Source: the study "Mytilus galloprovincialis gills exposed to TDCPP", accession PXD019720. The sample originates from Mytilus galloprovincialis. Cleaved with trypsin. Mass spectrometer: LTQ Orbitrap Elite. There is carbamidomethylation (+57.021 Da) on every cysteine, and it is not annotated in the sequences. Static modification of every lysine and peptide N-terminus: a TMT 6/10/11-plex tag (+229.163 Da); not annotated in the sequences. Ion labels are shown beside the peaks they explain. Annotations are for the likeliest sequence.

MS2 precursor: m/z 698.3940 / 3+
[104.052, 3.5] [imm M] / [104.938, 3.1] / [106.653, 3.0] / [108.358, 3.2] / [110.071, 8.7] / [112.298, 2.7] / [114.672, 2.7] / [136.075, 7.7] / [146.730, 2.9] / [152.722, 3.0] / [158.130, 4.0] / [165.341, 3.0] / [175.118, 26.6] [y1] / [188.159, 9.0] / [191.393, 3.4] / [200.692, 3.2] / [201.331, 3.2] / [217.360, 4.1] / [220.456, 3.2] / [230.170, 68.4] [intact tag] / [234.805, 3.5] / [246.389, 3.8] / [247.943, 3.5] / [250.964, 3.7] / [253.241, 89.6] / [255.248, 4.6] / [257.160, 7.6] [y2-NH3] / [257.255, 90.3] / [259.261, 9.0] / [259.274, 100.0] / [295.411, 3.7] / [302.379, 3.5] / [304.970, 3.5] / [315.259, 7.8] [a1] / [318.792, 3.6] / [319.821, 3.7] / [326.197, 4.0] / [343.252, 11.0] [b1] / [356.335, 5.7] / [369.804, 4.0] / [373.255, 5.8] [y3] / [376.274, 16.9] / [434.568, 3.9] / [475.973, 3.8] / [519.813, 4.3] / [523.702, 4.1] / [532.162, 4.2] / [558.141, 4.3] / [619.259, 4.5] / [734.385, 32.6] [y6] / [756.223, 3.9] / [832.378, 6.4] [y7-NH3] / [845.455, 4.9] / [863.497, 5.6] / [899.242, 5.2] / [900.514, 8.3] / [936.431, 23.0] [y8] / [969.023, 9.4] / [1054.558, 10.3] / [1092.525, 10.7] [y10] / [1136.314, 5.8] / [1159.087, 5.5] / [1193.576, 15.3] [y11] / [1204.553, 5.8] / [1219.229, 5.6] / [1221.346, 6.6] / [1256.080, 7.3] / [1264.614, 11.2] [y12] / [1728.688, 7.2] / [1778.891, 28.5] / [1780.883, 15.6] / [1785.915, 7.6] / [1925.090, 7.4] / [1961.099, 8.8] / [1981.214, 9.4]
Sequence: IKEATGVSDTMEVVR
Reliability: 99%
Modified residues: only the fixed ones
Share of listed intensity explained: 27%
Bond coverage: 8 of 14
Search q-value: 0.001
Order taken from the database: K2-E3, G6-V7, S8-D9, T10-E12